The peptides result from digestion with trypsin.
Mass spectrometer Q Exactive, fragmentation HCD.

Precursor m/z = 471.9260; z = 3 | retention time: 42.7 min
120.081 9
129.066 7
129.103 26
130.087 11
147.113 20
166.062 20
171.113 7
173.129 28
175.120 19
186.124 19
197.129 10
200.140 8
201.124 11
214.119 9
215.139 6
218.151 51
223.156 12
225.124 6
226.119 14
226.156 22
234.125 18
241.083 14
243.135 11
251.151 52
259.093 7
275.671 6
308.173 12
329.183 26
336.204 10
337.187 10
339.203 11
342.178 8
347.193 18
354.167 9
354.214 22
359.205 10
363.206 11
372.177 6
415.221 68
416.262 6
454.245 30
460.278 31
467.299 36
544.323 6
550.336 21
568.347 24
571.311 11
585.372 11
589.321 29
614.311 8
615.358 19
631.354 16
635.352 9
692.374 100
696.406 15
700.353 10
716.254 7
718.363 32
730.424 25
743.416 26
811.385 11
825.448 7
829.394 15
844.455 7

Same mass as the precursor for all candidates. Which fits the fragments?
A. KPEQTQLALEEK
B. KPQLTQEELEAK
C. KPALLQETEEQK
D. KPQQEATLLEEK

B

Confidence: secure, 99%
Matched peaks:
y1 147.113
y2 218.151
y3 347.193
y4 460.278
y5 589.321
y6 718.363
b2 226.156
b3 354.214
b4 467.299
b5 568.347
b6 696.406
b7 825.448
y1-H2O 129.103
y1-NH3 130.087
y2-H2O 200.140
y2-NH3 201.124
y3-H2O 329.183
y5-H2O 571.311
y6-H2O 700.353
y7-NH3 829.394
b3-H2O 336.204
b3-NH3 337.187
b5-H2O 550.336
b5-H2O++ 275.671
int(PQL) 339.203
int(EEL-H2O) 354.167
int(EEL) 372.177